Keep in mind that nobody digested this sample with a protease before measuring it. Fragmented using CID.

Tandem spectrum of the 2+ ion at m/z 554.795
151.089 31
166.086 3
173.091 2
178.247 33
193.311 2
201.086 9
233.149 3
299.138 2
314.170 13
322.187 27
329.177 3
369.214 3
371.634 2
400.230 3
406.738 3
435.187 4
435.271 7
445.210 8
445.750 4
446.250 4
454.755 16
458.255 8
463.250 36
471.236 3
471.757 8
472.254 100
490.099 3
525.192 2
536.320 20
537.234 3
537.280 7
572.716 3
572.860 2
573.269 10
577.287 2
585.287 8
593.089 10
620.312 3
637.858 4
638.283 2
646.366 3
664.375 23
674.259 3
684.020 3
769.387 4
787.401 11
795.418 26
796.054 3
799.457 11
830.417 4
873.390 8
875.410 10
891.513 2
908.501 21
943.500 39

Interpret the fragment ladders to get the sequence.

Since the precursor at m/z 554.795 has charge 2+, its neutral mass is 1107.575 Da.

The y series is read from the C-terminus and starts from water plus a proton (19.018):
y1 166.086: +147.068 = F
y2 322.187: +156.101 = R
y3 435.271: +113.084 = L/I
y4 536.320: +101.049 = T
y5 664.375: +128.055 = Q
y6 795.418: +131.043 = M
y7 908.501: +113.083 = L/I
Last y ion to whole peptide (MH+): 200.08 = possibly A + E, or C + P (order not shown)

The b series is read from the N-terminus and starts from a proton (1.007):
b2 201.086: +200.079 = possibly A + E, or C + P (order not shown)
b3 314.170: +113.084 = L/I
b4 445.210: +131.040 = M
b5 573.269: +128.059 = Q
b7 787.401: +214.132 = possibly L/I + T (order not shown)
b8 943.500: +156.099 = R
Beyond the last b ion, up to the whole peptide (MH+, less water): 147.07 = F

Sequence with mass gaps: [200.079]LMQTLRF. Each L may be isoleucine.

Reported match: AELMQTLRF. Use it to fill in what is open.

200.079 = AE (calculated 200.080)
Peptide mass: 1107.575 Da (calculated).

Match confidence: 99%
Fragment annotation: 166.09 -> y1 | 322.19 -> y2 | 435.27 -> y3 | 536.32 -> y4 | 664.38 -> y5 | 795.42 -> y6 | 908.50 -> y7 | 454.76 -> y7^2 | 201.09 -> b2 | 314.17 -> b3 | 445.21 -> b4 | 573.27 -> b5 | 787.40 -> b7 | 943.50 -> b8 | 472.25 -> b8^2 | 646.37 -> y5-H2O | 445.75 -> y7-H2O^2 | 769.39 -> b7-H2O | 463.25 -> b8-H2O^2 | 173.09 -> a2 | 446.25 -> y7-H2O^2 iso1